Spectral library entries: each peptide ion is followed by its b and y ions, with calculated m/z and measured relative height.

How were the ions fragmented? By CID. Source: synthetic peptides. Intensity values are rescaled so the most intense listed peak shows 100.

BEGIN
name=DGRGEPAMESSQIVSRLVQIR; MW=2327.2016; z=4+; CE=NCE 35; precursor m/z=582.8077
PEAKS
(175.119, 4) y1,
(258.114, 2) b5^2,
(262.177, 1) y6^3,
(288.203, 10) y2,
(314.711, 2) y5^2,
(324.210, 1) y8^3,
(329.157, 3) b3,
(342.159, 25) b7^2,
(361.905, 3) y9^3,
(386.178, 1) b4,
(392.761, 8) y6^2,
(404.591, 2) y10^3,
(407.679, 57) b8^2,
(416.262, 31) y3,
(433.602, 2) y11^3,
(436.277, 16) y7^2,
(462.612, 6) y12^3,
(485.811, 29) y8^2,
(505.626, 9) y13^3,
(515.330, 55) y4,
(542.353, 26) y9^2,
(559.233, 14) b11^2,
(567.606, 29) b16^3,
(572.986, 5) y15^3,
(605.337, 43) y16^3,
(606.383, 42) y10^2,
(612.274, 3) b6,
(623.262, 20) b12^2,
(628.414, 18) y5,
(638.323, 67) b18^3,
(648.351, 6) y17^3,
(649.899, 43) y11^2,
(667.358, 9) y18^3,
(679.804, 30) b13^2,
(681.009, 15) b19^3,
(683.311, 46) b7,
(693.415, 60) y12^2,
(718.704, 12) b20^3,
(719.392, 6) y19^3,
(729.338, 26) b14^2,
(757.936, 100) y13^2,
(772.854, 5) b15^2,
(784.515, 2) y6,
(814.351, 26) b8,
(823.456, 46) y14^2,
(850.905, 17) b16^2,
(858.975, 3) y15^2,
(871.547, 10) y7,
(907.447, 26) b17^2,
(943.394, 3) b9,
(956.981, 4) b18^2,
(970.616, 2) y8,
(972.023, 2) y17^2,
(1021.010, 3) b19^2
END

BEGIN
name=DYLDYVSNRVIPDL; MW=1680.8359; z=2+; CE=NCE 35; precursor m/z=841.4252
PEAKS
(344.182, 46) y3,
(457.266, 5) y4,
(563.762, 1) b9^2,
(613.296, 3) b10^2,
(669.838, 3) b11^2,
(670.272, 2) b5,
(712.435, 1) y6,
(718.364, 4) b12^2,
(769.340, 2) b6,
(775.878, 10) b13^2,
(913.510, 2) y8,
(1126.516, 2) b9,
(1225.585, 8) b10,
(1338.669, 100) b11
END

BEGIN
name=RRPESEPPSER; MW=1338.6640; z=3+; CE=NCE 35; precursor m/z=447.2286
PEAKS
(175.119, 27) y1,
(205.635, 1) b3^2,
(244.627, 5) y4^2,
(270.156, 17) b4^2,
(293.153, 30) y5^2,
(313.210, 27) b2,
(357.674, 6) y6^2,
(378.193, 100) b6^2,
(391.194, 4) y3,
(401.190, 6) y7^2,
(410.262, 12) b3,
(465.712, 15) y8^2,
(488.246, 37) y4,
(514.238, 7) y9^2,
(518.762, 21) b9^2,
(539.305, 13) b4,
(583.283, 38) b10^2,
(585.299, 90) y5,
(592.289, 20) y10^2,
(626.337, 5) b5,
(714.342, 4) y6,
(755.379, 6) b6,
(801.374, 3) y7,
(1027.469, 5) y9
END

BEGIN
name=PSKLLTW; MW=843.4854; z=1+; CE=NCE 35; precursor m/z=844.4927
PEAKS
(313.187, 13) b3,
(426.271, 17) b4,
(532.313, 1) y4,
(539.355, 45) b5,
(640.403, 100) b6,
(660.408, 8) y5,
(747.440, 2) y6
END

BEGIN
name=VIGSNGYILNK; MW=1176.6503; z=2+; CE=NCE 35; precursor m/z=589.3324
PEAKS
(213.160, 16) b2,
(261.156, 7) y2,
(270.181, 3) b3,
(357.213, 3) b4,
(374.240, 13) y3,
(454.745, 1) y8^2,
(471.256, 3) b5,
(483.256, 4) y9^2,
(487.324, 8) y4,
(539.798, 18) y10^2,
(650.387, 4) y5,
(691.341, 2) b7,
(707.409, 10) y6,
(804.425, 6) b8,
(821.452, 10) y7,
(908.484, 6) y8,
(917.509, 4) b9,
(965.505, 100) y9,
(1031.552, 2) b10,
(1078.589, 1) y10
END